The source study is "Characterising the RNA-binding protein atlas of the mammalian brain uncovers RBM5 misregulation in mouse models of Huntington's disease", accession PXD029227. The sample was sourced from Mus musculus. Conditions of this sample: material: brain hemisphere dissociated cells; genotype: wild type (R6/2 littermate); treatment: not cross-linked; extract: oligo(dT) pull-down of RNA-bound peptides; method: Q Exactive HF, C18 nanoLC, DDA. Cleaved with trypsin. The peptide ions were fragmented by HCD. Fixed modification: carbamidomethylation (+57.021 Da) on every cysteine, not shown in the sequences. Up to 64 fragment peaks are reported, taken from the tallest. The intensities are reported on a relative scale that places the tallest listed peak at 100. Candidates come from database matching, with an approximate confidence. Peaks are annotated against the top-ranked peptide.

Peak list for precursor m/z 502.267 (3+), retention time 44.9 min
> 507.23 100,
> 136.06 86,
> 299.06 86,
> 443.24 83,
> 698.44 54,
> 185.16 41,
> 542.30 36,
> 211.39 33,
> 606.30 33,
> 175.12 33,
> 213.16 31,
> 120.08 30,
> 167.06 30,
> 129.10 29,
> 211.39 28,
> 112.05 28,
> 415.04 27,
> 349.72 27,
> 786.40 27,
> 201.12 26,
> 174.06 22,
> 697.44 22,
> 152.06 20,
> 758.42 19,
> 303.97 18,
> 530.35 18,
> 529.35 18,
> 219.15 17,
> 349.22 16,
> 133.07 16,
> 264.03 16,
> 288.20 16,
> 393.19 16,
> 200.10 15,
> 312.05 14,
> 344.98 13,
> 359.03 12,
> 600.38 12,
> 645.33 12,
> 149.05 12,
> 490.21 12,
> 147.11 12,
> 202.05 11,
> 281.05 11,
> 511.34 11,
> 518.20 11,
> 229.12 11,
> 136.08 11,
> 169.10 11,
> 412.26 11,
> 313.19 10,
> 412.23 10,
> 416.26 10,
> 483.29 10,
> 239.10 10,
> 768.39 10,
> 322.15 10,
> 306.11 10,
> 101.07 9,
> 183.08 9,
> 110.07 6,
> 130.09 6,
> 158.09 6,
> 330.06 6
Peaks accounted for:
175.12: y1
322.15: y2
393.19: y3
507.23: y4
606.30: y5
213.16: b2
412.26: b4
483.29: b5
786.40: b8
158.09: y1-NH3
443.24: y4-CH4SO
490.21: y4-NH3
542.30: y5-CH4SO
768.39: b8-H2O
185.16: a2
313.19: internal LAQ
101.07: Imm-Q
Rank 1: VLAQATSDLVNAM(+15.99)R
Certainty: high
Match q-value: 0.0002; Taxon: Mus musculus